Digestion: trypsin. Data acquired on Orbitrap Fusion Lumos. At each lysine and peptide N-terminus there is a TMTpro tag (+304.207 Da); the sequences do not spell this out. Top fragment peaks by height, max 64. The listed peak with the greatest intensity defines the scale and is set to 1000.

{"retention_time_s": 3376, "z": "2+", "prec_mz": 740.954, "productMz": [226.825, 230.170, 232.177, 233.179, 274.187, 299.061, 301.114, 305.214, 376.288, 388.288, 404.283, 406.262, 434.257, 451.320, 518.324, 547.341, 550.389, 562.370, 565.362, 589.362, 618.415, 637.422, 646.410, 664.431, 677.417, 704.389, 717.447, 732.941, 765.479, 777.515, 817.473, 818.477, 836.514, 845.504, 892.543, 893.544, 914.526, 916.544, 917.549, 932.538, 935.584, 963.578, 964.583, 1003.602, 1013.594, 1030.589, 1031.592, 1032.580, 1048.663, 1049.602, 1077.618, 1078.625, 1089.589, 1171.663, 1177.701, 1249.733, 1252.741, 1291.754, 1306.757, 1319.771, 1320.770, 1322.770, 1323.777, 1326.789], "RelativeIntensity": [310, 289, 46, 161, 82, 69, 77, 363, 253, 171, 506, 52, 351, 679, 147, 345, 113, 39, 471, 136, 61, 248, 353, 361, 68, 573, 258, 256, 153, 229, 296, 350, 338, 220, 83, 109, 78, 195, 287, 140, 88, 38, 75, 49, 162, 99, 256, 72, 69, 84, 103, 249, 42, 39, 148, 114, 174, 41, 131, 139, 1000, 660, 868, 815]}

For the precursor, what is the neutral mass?
1479.893 Da, found by subtracting 1.00728 from the m/z and multiplying the difference by 2.

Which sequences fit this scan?
VNADIVNK
ID confidence: 99%

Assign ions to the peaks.
m/z 301.11: int. NAD
m/z 305.21: whole tag
m/z 376.29: a1+
m/z 404.28: b1+
m/z 451.32: y1+
m/z 518.32: b2+
m/z 565.36: y2+
m/z 589.36: b3+
m/z 664.43: y3+
m/z 704.39: b4+
m/z 777.52: y4+
m/z 817.47: b5+
m/z 892.54: y5+
m/z 916.54: b6+
m/z 963.58: y6+
m/z 1030.59: b7+
m/z 1077.62: y7+

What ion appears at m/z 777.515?
Ion: y4+. m/z: 777.515. Corresponds to the last 4 residues (IVNK), charge 1+.

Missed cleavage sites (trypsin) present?
Missed sites: 0.

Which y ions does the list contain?
y1, y2, y3, y4, y5, y6 and y7.